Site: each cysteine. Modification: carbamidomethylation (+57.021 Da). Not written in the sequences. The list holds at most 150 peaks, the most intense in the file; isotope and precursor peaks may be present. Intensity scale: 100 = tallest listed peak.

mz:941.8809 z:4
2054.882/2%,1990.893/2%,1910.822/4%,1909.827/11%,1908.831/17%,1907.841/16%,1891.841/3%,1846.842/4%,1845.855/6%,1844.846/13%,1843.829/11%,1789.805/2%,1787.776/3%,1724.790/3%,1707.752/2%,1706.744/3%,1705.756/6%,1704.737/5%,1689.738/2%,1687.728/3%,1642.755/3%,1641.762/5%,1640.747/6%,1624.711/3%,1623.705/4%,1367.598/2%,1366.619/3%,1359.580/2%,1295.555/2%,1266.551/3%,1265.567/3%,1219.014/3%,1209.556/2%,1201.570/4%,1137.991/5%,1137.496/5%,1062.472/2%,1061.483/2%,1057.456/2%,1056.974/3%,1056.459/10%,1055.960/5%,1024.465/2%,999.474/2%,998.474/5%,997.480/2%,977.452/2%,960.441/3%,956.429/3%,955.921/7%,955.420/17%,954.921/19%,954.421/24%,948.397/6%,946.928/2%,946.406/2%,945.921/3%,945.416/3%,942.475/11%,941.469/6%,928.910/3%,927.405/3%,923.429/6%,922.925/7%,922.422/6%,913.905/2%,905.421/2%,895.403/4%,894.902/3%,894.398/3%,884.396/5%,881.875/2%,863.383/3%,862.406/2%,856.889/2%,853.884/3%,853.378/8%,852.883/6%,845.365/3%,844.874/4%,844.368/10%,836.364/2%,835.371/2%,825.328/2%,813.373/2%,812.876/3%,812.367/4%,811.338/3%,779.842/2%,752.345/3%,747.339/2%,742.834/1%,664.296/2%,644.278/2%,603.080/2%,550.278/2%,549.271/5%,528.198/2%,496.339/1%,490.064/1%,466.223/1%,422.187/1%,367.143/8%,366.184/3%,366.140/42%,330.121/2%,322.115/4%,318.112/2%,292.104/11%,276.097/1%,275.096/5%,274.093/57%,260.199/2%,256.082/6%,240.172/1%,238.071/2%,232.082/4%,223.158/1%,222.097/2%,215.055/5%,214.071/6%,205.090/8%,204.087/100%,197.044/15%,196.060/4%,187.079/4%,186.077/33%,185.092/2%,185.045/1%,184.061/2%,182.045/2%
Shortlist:
1. SNHTGFLHM(+15.99)DCEIK carrying about 2060 Da of N-glycan of unsettled composition (90%)
Interpreted peaks: 260.199 y2 +IK, 549.271 y4 +CE, 664.296 y5 +D, 811.338 y6 +M(+15.99), 948.397 y7 +H, 1061.483 y8 +L, 1265.567 y10 +GF, 1366.619 y11 +T, 752.345 y12 2+ +H, 644.278 b6, 747.339 y6-CH4SO, 884.396 y7-CH4SO, 997.480 y8-CH4SO, 1201.570 y10-CH4SO, 322.115 b3-NH3, 422.187 b4-H2O, 186.077 HexNAc-H2O oxonium, 204.087 HexNAc oxonium, 274.093 NeuAc-H2O oxonium, 292.104 NeuAc oxonium, 366.140 HexHexNAc oxonium, 528.198 Hex2HexNAc oxonium, 852.883 Y0 2+, 954.421 Y1 2+, 1055.960 Y2 2+, 1704.737 Y0, 1907.841 Y1, 187.079 HexNAc-H2O oxonium M+1, 205.090 HexNAc oxonium M+1, 275.096 NeuAc-H2O oxonium M+1, 276.097 NeuAc-H2O oxonium M+2, 367.143 HexHexNAc oxonium M+1, 550.278 y4 M+1, 853.378 Y0 2+ M+1, 853.884 Y0 2+ M+2, 954.921 Y1 2+ M+1, 955.420 Y1 2+ M+2, 955.921 Y1 2+ M+3, 1056.459 Y2 2+ M+1, 1908.831 Y1 M+1, 1909.827 Y1 M+2, 1910.822 Y1 M+3

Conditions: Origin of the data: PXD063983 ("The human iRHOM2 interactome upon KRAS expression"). Sample organism: Homo sapiens. The enzyme used for digestion was trypsin. Instrument used: Q Exactive. Fragmentation used: HCD.